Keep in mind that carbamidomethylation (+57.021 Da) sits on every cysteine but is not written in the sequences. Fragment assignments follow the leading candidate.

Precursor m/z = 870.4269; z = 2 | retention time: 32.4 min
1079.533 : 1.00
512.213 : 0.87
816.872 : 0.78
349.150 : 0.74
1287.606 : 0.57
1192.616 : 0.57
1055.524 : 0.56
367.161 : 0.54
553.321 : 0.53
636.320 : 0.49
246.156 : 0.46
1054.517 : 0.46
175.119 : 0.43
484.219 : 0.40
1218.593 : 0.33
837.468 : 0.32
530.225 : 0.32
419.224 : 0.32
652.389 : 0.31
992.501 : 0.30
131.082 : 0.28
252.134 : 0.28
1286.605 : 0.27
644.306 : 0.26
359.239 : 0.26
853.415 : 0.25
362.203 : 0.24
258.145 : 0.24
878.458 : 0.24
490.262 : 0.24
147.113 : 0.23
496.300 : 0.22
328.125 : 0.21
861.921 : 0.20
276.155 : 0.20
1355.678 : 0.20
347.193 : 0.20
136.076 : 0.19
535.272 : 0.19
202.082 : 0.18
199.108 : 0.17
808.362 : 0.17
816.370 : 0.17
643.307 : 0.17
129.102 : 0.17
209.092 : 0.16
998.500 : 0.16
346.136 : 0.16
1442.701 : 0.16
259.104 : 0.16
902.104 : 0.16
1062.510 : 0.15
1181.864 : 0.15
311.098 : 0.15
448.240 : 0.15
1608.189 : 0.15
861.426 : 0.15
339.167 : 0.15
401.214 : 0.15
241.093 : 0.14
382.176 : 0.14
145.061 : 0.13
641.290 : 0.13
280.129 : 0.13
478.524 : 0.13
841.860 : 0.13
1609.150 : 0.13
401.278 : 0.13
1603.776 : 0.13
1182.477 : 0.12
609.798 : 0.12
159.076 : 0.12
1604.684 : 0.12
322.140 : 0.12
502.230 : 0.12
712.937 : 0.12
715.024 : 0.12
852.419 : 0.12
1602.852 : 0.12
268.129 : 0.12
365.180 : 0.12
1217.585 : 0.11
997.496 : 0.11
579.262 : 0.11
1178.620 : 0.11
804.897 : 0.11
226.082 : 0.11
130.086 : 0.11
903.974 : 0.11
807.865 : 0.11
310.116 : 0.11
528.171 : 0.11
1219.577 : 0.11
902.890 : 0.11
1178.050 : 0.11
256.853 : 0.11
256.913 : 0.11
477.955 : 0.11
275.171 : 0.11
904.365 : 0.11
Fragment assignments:
* 1079.533 = y9+
* 1192.616 = y10+
* 367.161 = b4-H2O+
* 636.320 = y6+
* 530.225 = b5-H2O+
* 992.501 = y8+
* 258.145 = y2-H2O+
* 878.458 = y7+
* 147.113 = y1+
* 861.921 = precursor-NH3++
* 276.155 = y2+
* 1355.678 = y11+
* 347.193 = y3+
* 136.076 = Imm-Y
* 535.272 = y5+
* 199.108 = a2+
* 643.307 = b6-H2O+
* 129.102 = y1-H2O+
* 209.092 = b2-H2O+
* 1442.701 = y12+
* 1062.510 = y9-NH3+
* 448.240 = y4+
* 861.426 = precursor-H2O++
* 280.129 = b3-H2O+
* 322.140 = int(ASY)
* 130.086 = y1-NH3+
Potential peptides:
  EPASYLSNK(+114.04)TSTAEK - almost certain, 99%
Modified residues: a diglycine remnant of ubiquitin on K9; Elemental formula: C73H118N20O29; Precursor mass error: +1.1 ppm; Matched intensity: 30%; Bond coverage: 12 of 14; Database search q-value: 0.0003; Species: Phaffia rhodozyma; Observed mass: 1738.839 Da

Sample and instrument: organism=Phaffia rhodozyma. Recorded for this sample: strain: CBS 6938; material: cells; time: 12 h culture; extract: K-ε-GG ubiquitin remnant peptide enrichment. Cleaved with trypsin. Data were collected with HCD fragmentation on Q Exactive HF-X.